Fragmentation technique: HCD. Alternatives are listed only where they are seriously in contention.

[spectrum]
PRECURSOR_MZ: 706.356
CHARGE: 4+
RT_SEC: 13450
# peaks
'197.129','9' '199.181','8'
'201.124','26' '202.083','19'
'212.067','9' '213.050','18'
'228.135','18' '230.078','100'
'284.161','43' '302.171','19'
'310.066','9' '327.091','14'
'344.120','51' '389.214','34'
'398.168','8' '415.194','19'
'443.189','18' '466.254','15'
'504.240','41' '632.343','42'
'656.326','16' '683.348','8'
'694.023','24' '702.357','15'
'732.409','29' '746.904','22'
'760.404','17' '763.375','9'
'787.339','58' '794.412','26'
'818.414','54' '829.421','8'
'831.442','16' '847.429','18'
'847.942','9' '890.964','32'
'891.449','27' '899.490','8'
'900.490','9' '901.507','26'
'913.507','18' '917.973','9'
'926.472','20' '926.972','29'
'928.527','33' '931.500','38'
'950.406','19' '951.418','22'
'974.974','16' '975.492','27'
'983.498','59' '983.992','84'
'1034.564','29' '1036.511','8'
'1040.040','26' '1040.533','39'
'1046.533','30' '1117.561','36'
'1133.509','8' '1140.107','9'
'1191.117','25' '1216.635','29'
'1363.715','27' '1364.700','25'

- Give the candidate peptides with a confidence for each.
  1. NDNVTSLLNASSDKFVADLWKDVDR [99%]

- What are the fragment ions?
  201.12: int. VT | 202.08: a2 | 212.07: b2-H2O | 213.05: b2-NH3 | 228.14: int. LN | 230.08: b2 | 284.16: int. TSL-H2O | 302.17: int. TSL | 327.09: b3-NH3 | 344.12: b3 | 389.21: y3 | 415.19: a4 | 443.19: b4 | 466.25: y7(2+) | 504.24: y4 | 632.34: y5 | 760.40: y20(3+) | 818.41: y6 | 847.43: y14(2+) | 890.96: y15(2+) | 913.51: y7-H2O | 926.47: y16(2+) | 926.97: y16(2+) 13C | 931.50: y7 | 974.97: y17-NH3(2+) | 983.50: y17(2+) | 983.99: y17(2+) 13C | 1040.04: y18(2+) | 1040.53: y18(2+) 13C | 1046.53: y8 | 1117.56: y9 | 1140.11: y20(2+) | 1216.64: y10 | 1363.72: y11

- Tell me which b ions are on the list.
  b2, b3 and b4.